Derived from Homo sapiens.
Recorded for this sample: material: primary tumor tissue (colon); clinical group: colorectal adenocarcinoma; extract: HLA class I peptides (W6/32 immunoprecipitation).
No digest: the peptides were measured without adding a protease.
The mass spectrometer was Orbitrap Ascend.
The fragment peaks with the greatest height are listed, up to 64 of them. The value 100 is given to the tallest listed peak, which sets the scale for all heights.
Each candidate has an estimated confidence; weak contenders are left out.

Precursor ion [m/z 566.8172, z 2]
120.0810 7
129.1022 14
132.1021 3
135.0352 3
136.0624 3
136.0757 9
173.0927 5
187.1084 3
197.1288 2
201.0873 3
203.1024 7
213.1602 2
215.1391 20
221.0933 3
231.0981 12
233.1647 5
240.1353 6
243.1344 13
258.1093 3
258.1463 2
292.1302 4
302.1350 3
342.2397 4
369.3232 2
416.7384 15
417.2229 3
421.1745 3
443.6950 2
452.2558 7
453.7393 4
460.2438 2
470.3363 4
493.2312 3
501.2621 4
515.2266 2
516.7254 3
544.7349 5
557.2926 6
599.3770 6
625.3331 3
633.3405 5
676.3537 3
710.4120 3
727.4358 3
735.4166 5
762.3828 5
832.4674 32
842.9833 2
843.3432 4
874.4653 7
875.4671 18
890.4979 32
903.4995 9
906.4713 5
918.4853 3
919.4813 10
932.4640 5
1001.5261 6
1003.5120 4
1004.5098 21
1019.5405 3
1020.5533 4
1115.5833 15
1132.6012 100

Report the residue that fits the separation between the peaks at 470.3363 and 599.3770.
That is a gap of 129.0407, so it matches glutamate (E) (residue mass 129.0426).

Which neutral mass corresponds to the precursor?
It is 1131.620 Da, since (m/z − 1.00728) × 2 gives that value.

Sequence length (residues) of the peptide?
9 amino acid residues.

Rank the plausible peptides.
{"IEYQEKPLL": 0.99}

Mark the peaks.
  132.1021 y1
  136.0757 imm(Y)
  215.1391 a2
  243.1344 b2
  342.2397 y3
  421.1745 int EYQ
  470.3363 y4
  599.3770 y5
  710.4120 y6-NH3
  727.4358 y6
  890.4979 y7
  1001.5261 b8
  1019.5405 y8

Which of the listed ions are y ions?
y1, y3, y4, y5, y6, y7 and y8.

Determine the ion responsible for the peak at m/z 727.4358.
That peak, m/z 727.4358, is y6: the last 6 residues (QEKPLL), charge 1+.